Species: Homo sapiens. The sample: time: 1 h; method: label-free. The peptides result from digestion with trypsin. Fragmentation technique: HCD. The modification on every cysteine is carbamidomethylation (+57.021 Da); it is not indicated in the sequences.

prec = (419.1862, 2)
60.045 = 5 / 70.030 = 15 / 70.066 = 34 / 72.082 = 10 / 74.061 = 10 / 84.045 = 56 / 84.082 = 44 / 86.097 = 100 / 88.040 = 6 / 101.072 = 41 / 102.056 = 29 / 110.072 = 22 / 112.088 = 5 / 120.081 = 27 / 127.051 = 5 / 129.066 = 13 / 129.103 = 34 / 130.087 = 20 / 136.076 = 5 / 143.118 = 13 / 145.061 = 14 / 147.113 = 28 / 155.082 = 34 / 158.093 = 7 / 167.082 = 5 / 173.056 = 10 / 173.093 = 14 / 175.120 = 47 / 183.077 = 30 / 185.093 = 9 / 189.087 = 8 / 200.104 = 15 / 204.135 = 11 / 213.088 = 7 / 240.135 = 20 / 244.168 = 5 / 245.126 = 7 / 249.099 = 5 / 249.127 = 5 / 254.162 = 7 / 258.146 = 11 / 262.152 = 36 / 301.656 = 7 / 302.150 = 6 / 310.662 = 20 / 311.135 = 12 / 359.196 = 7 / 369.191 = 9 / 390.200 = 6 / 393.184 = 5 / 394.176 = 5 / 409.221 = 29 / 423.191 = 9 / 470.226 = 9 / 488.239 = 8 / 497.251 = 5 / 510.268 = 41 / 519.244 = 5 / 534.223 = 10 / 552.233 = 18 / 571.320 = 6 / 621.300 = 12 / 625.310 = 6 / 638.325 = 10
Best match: DGLEM[+15.9949]EK - secure, 99%
Elemental formula: C33H56N8O15S; Explained intensity: 37%; Bonds covered: 4 of 6; Protein match: Translationally-controlled tumor protein (TPT1, P13693); Residues: 165-171; Organism: Homo sapiens; Order not fixed by the main ion series: D1-G2, M5-E6
Interpreted peaks: imm(E-H2O) = 84.045, imm(K-NH3) = 84.082, imm(L/I) = 86.097, a1 = 88.040, imm(E) = 102.056, y1-H2O = 129.103, y1-NH3 = 130.087, a2 = 145.061, y1 = 147.113, b2 = 173.056, a3 = 258.146, y3 = 423.191, y4-CH4SO = 488.239, y4-H2O = 534.223, y4 = 552.233